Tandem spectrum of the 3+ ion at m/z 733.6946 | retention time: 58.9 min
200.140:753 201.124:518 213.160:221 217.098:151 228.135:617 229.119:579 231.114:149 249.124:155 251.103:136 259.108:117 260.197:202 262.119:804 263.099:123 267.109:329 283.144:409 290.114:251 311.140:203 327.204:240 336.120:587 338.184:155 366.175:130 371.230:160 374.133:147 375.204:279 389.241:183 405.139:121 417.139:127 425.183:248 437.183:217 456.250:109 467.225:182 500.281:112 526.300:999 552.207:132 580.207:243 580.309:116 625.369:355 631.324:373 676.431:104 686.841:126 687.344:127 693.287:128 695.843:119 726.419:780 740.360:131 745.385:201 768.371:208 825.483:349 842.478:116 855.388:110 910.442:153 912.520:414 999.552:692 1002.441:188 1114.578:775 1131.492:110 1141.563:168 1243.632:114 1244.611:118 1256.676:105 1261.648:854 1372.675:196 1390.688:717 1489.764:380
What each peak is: 260.197 = y2, 389.241 = y3, 526.300 = y4, 625.369 = y5, 726.419 = y6, 825.483 = y7, 912.520 = y8, 999.552 = y9, 500.281 = y9^2+, 1114.578 = y10, 1261.648 = y11, 631.324 = y11^2+, 1390.688 = y12, 695.843 = y12^2+, 1489.764 = y13, 745.385 = y13^2+, 336.120 = b3, 371.230 = y3-H2O, 1243.632 = y11-H2O, 1244.611 = y11-NH3, 1372.675 = y12-H2O, 686.841 = y12-H2O^2+, 687.344 = y12-NH3^2+, 580.207 = b5-NH3, 693.287 = b6-NH3, 200.140 = int NI-CO, 201.124 = int VT, 213.160 = int IV, 228.135 = int NI, 229.119 = int VE, 262.119 = int FN, 267.109 = int HE, 283.144 = int YF-CO, 311.140 = int YF, 327.204 = int NIV, 338.184 = int TVH, 375.204 = int FNI, 425.183 = int YFN, 456.250 = int NIVE, 467.225 = int TVHE
Proposed peptide: GDYFNIVEFDSSVTVHELK (secure)
Modifications: none
Formula: C100H147N23O33
Precursor error: +4.0 ppm
Intensity explained: 81%
Bond coverage: 13 of 18
Precursor neutral mass: 2198.062 Da
Stretches of unproven order: G1-Y3, F4-I6, L18-K19

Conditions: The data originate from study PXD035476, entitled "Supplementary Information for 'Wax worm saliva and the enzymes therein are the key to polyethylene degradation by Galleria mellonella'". The sample was obtained from Galleria mellonella. Recorded for this sample: material: saliva; time: larva; medium: beeswax. Proteolytic enzyme: trypsin. Acquisition instrument: Q Exactive HF.